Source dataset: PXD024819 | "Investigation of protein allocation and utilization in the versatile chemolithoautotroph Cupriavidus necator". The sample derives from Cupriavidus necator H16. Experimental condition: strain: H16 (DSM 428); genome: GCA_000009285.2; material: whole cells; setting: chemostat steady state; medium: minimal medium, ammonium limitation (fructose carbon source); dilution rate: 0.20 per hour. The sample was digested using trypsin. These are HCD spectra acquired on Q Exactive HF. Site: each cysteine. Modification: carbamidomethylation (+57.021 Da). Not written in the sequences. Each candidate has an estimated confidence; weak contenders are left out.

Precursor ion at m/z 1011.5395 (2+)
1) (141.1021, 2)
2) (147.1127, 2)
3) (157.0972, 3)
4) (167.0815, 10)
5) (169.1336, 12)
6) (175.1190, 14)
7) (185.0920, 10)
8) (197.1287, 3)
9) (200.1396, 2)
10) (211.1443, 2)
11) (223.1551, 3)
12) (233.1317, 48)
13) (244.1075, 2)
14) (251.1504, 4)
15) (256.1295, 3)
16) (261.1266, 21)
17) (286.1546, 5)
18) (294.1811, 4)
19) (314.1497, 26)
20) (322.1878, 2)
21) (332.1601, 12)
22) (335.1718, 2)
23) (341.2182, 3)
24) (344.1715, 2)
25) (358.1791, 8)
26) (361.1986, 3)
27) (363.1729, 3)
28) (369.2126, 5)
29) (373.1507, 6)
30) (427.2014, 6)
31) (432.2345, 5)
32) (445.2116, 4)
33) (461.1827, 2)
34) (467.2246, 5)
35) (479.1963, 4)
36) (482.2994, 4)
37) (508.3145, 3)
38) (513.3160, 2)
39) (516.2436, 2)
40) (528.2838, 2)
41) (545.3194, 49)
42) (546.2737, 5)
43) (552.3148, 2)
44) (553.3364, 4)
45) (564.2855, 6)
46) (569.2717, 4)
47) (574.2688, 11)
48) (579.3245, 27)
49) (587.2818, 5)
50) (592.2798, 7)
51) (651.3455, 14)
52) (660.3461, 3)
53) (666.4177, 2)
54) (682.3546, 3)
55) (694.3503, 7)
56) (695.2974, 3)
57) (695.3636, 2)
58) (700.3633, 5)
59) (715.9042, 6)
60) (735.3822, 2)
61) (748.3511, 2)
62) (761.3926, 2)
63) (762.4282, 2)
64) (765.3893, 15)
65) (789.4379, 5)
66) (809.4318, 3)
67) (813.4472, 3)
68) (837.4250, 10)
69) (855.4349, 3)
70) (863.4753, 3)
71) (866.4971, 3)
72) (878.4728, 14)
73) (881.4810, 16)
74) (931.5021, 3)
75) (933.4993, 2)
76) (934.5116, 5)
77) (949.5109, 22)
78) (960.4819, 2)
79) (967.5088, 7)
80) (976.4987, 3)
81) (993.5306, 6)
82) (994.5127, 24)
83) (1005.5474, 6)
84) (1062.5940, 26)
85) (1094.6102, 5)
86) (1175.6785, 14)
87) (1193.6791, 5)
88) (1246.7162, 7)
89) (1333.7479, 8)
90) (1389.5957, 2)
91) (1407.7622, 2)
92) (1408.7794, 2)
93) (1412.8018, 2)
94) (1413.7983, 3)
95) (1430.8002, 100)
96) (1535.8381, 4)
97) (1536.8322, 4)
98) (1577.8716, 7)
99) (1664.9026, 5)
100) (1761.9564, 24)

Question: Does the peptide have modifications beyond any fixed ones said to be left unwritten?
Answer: Modified: yes (oxidation on M1).

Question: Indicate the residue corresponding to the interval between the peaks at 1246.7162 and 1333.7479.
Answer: They sit 87.0317 apart, and that matches serine (S) (residue mass 87.0320).

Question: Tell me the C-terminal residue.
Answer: Arginine, i.e. R.

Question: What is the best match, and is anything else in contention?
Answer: M(+15.99)LPSFPSAILALADGTVFR
Reliability: 99%

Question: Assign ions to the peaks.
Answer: 157.0972 int. PS-CO, 167.0815 int. PS-H2O, 175.1190 y1, 185.0920 int. PS, 197.1287 b2-CH4SO, 211.1443 int. LP, 233.1317 a2, 256.1295 int. PSA, 261.1266 b2, 294.1811 b3-CH4SO, 314.1497 int. PSF-H2O, 322.1878 y2, 332.1601 int. PSF, 358.1791 b3, 369.2126 int. PSAI, 427.2014 b4-H2O, 445.2116 b4, 482.2994 int. PSAIL, 516.2436 int. PSFPS, 528.2838 b5-CH4SO, 553.3364 int. PSAILA, 564.2855 a5, 574.2688 b5-H2O, 579.3245 y5, 587.2818 int. PSFPSA, 592.2798 b5, 694.3503 y6, 715.9042 y14(2+), 765.3893 y7, 789.4379 y15(2+), 878.4728 y8, 881.4810 y17(2+), 931.5021 y9-H2O, 949.5109 y9, 960.4819 b9, 1062.5940 y10, 1175.6785 y11, 1246.7162 y12, 1333.7479 y13, 1412.8018 y14-H2O, 1413.7983 y14-H2O isotope, 1430.8002 y14, 1577.8716 y15, 1664.9026 y16, 1761.9564 y17